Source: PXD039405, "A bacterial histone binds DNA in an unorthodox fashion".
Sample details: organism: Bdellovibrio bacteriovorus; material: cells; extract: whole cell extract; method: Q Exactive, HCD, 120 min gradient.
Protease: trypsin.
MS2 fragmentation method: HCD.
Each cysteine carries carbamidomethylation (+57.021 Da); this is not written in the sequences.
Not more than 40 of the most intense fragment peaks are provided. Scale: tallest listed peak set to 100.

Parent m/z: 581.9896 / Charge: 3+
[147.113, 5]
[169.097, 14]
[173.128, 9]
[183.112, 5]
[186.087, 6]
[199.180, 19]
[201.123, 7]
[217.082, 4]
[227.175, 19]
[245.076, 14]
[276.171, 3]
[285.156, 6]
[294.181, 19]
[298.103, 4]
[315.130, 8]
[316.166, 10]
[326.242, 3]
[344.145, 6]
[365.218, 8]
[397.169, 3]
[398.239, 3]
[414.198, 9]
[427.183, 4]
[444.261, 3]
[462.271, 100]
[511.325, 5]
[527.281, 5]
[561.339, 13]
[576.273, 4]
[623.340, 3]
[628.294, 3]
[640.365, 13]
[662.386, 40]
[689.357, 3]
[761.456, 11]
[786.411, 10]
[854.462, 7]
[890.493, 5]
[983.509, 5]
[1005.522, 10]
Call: ILVGQEVDEVTVPAFK
Posterior probability: 99%
PTMs: none | Molecular formula: C80H130N18O25 | Theoretical neutral mass: 1742.9455 Da | Cleavages seen: 13 of 15 | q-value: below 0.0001 | Organism: Bdellovibrio bacteriovorus | Neutral mass: 1742.947 Da
Peak assignments: y1 = 147.113, int(PA) = 169.097, int(VT-CO) = 173.128, y3++ = 183.112, int(GQ) = 186.087, a2 = 199.180, int(VT) = 201.123, int(DE-CO) = 217.082, b2 = 227.175, int(DE) = 245.076, y2-H2O = 276.171, int(VGQ) = 285.156, y2 = 294.181, int(GQE) = 315.130, int(PAF) = 316.166, b3 = 326.242, int(EVD) = 344.145, y3 = 365.218, int(LVGQ) = 398.239, int(VGQE) = 414.198, y4-H2O = 444.261, y4 = 462.271, b5 = 511.325, y5 = 561.339, b6-NH3 = 623.340, b6 = 640.365, y6 = 662.386, y7 = 761.456, b8 = 854.462, y8 = 890.493, b9 = 983.509, y9 = 1005.522